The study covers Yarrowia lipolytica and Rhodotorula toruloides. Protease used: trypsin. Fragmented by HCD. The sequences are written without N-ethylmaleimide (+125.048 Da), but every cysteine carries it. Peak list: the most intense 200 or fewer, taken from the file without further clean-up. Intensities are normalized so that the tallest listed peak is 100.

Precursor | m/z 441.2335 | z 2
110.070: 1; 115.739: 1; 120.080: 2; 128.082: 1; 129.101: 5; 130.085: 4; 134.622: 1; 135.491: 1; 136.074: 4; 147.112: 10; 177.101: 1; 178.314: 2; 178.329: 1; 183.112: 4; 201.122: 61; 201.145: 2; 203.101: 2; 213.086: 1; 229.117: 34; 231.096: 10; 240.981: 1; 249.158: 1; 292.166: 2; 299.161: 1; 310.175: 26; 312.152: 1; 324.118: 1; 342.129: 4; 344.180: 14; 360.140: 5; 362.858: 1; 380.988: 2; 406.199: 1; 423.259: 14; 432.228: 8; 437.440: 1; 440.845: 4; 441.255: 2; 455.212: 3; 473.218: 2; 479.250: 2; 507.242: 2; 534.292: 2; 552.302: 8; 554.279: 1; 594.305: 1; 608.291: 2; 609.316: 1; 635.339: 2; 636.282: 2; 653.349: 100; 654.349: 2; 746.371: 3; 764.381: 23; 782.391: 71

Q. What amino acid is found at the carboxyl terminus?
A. K, lysine.

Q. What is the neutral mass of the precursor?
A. By the relation M = (m/z − 1.00728) × 2, M is 880.452 Da.

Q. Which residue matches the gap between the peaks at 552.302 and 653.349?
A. Spacing 101.047 -> threonine (T), residue mass 101.048.

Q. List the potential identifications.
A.
1. VETELYK	0.99

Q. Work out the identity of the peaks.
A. 129.101 (y1-H2O), 130.085 (y1-NH3), 136.074 (immonium Y), 147.112 (y1), 201.122 (a2), 203.101 (internal-ET-CO), 213.086 (internal-ET-H2O), 229.117 (b2), 231.096 (internal-ET), 292.166 (y2-H2O), 310.175 (y2), 312.152 (b3-H2O), 342.129 (internal-ETE-H2O), 344.180 (internal-TEL), 360.140 (internal-ETE), 406.199 (internal-ELY), 423.259 (y3), 432.228 (p-H2O++), 507.242 (internal-TELY), 534.292 (y4-H2O), 552.302 (y4), 554.279 (b5-H2O), 635.339 (y5-H2O), 653.349 (y5), 654.349 (y5 isotope), 764.381 (y6-H2O), 782.391 (y6)